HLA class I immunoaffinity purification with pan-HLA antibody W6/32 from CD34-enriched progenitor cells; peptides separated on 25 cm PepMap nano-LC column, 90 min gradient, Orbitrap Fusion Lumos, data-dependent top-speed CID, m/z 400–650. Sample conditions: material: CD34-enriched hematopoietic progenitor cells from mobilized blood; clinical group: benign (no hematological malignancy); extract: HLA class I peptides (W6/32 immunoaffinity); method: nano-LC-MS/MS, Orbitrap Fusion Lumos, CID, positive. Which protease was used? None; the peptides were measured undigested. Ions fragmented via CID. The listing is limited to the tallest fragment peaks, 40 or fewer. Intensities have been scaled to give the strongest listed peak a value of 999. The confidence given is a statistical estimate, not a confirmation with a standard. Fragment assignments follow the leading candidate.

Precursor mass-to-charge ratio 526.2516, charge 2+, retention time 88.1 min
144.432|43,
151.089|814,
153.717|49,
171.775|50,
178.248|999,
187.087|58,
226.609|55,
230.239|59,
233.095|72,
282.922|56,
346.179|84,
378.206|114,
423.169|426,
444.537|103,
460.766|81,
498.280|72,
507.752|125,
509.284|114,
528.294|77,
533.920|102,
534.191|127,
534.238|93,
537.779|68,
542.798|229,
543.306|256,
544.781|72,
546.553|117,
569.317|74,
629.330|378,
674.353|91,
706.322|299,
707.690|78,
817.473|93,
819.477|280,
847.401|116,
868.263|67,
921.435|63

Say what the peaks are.
423.169 is y3+ +AM(+15.99)W; 706.322 is y6+ +PSV; 233.095 is b2+ +TM; 346.179 is b3+ +L; 629.330 is b6+ +PSV; 847.401 is b8+ +AM(+15.99); 187.087 is y1-H2O+

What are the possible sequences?
1. TMLPSVAM(+15.99)W 0.99

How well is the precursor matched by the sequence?
Referenced to the computed m/z of 526.2512, the error is +0.8 ppm.

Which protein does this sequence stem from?
S-geranylgeranyl-glutathione receptor P2RY8 (P2RY8, Q86VZ1), residues 182 to 190.